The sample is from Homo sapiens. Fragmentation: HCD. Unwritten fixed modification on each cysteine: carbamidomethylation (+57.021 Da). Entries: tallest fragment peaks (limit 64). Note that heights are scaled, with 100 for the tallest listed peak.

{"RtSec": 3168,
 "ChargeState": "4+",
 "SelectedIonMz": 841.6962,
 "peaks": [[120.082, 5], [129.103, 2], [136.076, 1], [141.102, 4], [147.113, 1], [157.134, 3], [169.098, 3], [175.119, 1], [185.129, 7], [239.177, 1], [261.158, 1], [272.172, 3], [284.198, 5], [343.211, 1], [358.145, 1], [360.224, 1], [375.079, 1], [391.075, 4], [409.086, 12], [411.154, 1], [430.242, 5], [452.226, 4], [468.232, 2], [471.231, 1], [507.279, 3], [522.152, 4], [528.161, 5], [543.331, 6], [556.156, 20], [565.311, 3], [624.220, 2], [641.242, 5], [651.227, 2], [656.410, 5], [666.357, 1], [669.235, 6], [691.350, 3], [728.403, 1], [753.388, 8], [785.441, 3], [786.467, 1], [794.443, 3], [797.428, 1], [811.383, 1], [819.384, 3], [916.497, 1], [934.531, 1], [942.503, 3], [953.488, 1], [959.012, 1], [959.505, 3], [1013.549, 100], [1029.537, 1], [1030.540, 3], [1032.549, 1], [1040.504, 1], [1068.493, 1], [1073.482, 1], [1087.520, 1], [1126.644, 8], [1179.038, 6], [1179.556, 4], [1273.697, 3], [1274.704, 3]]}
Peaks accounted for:
- 175.119: y1 +R
- 272.172: y2 +P
- 343.211: y3 +A
- 430.242: y4 +S
- 543.331: y5 +I
- 656.410: y6 +I
- 785.441: y7 +E
- 916.497: y8 +M
- 1013.549: y9 +P
- 507.279: y9++
- 1126.644: y10 +I
- 1273.697: y11 +F
- 1032.549: b10
- 141.102: b3-H2O++
- 157.134: AL-CO internal
- 169.098: AP internal
- 185.129: AL internal
- 261.158: FI internal
- 358.145: PME internal
- 471.231: IPME internal
- 120.082: immonium F
- 136.076: immonium Y
- 1274.704: y11 isotope
Possible sequences: {"VAKYQ[+0.9840]ALGAELNVLPFCSQFIPMEIISAPR": 0.55, "VAKYQALGAELN[+0.9840]VLPFCSQFIPMEIISAPR": 0.15, "VAKYQALGAELNVLPFCSQFIPMEIISAPR picked at isotope +1": 0.10, "VAKYQALGAELNVLPFCSQ[+0.9840]FIPMEIISAPR": 0.05}
Source protein: Cytosolic 10-formyltetrahydrofolate dehydrogenase (ALDH1L1, O75891); Residues: 70-99; Neutral mass: 3362.756 Da